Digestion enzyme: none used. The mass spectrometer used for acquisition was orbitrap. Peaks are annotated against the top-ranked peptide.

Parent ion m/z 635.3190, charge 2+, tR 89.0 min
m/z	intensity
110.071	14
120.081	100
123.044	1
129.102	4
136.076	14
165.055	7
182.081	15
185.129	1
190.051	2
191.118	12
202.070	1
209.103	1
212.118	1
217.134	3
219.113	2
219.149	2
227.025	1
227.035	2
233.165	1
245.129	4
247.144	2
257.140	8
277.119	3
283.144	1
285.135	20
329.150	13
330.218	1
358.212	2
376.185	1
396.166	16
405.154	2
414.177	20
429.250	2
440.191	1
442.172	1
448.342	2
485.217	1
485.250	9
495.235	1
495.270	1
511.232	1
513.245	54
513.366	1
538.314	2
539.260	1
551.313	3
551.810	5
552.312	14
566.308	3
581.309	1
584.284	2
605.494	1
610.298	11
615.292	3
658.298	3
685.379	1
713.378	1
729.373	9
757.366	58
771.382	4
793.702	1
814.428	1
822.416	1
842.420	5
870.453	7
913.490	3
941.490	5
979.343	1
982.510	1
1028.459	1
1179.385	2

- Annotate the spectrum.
  y1+ +Y 182.081; y2+ +F 329.150; b2+ +HF 285.135; b3+ +E 414.177; b4+ +V 513.245; b5+ +P 610.298; b6+ +F 757.366; b7+ +I 870.453; b8+ +A 941.490; b3-H2O+ 396.166; b4-H2O+ 495.235; a2+ 257.140; a4+ 485.250; a6+ 729.373; a8+ 913.490; internal IA 185.129; internal AF-CO 191.118; internal PF-CO 217.134; internal AF 219.113; internal PF 245.129; internal FE 277.119; internal PFI 358.212; internal FEV 376.185; internal PFIA 429.250; imm(H) 110.071; imm(F) 120.081; imm(Y) 136.076

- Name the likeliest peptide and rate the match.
  HFEVPFIAFY
Posterior probability: 99%